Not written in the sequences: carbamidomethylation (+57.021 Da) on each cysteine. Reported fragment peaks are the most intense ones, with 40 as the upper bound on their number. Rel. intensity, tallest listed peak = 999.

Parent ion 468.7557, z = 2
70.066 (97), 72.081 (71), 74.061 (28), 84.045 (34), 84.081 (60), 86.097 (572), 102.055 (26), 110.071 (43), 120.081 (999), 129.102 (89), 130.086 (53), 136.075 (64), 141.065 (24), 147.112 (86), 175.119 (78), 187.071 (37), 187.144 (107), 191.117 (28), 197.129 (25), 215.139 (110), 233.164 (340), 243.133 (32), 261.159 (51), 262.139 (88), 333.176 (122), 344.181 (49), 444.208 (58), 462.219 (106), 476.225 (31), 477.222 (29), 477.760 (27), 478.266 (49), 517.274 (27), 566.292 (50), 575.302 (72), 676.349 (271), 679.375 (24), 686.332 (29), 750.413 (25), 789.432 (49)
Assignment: FLTLEADK (almost certain, 99%)
Mods: none
Molecular formula: C43H69N9O14
Theoretical neutral mass: 935.4964 Da
Mass error: +0.5 ppm
Explained intensity: 83%
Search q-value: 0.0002
Taxon: Mytilus edulis
Order taken from the database: none
Assigned peaks:
mz,ion
74.061,imm T
84.045,imm E-H2O
84.081,imm K-NH3
86.097,imm L/I
102.055,imm E
120.081,imm F
129.102,y1-H2O
130.086,y1-NH3
147.112,y1
187.071,internal AD
187.144,internal LT-CO
197.129,internal LT-H2O
215.139,internal LT
233.164,a2
243.133,internal LE
261.159,b2
262.139,y2
333.176,y3
344.181,internal TLE
444.208,y4-H2O
462.219,y4
575.302,y5
676.349,y6
789.432,y7

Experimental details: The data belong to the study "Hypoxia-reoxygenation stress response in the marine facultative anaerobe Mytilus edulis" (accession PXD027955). The analysed material came from Mytilus edulis. Digestion: trypsin. What were the spectra measured on? Q Exactive.